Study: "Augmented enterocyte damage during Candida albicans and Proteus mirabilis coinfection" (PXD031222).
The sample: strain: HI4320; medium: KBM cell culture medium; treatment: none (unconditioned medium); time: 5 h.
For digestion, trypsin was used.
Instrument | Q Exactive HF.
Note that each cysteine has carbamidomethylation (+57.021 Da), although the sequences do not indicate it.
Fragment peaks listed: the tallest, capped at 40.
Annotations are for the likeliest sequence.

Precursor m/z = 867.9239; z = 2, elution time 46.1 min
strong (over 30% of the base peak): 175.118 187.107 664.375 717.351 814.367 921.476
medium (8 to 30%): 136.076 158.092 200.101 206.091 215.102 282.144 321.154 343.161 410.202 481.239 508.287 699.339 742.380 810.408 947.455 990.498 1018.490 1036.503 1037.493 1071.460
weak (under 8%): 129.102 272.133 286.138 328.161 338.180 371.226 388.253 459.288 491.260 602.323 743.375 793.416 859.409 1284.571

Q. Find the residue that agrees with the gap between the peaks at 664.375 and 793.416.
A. The peaks are 129.041 apart, matching glutamate (E) with residue mass 129.043.

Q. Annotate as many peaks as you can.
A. y(1) at 175.118 | y(2) at 338.180 | y(4) at 508.287 | y(6) at 664.375 | y(7) at 793.416 | y(9) at 921.476 | y(10) at 1036.503 | y(16)²⁺ at 810.408 | b(2) at 215.102 | b(3) at 286.138 | b(4) at 343.161 | b(7) at 699.339 | b(8) at 814.367 | b(11) at 1071.460 | b(14) at 1284.571 | y(1)-NH3 at 158.092 | y(2)-NH3 at 321.154 | y(4)-NH3 at 491.260 | y(10)-H2O at 1018.490 | a(2) at 187.107 | parent-NH3²⁺ at 859.409 | internal-AGA at 200.101 | internal-RN(deam) at 272.133 | immonium Y at 136.076

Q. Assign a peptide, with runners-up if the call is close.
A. DVAGAERN(deam)GAEGVGLYR
Est. probability: 99%
Other candidates: none found

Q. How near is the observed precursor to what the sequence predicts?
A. The calculated value is m/z 867.9239, and the resulting error is 0.0 ppm.

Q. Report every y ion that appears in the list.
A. y1, y2, y4, y6, y7, y9, y10 and y16.

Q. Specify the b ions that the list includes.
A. b2, b3, b4, b7, b8, b11 and b14.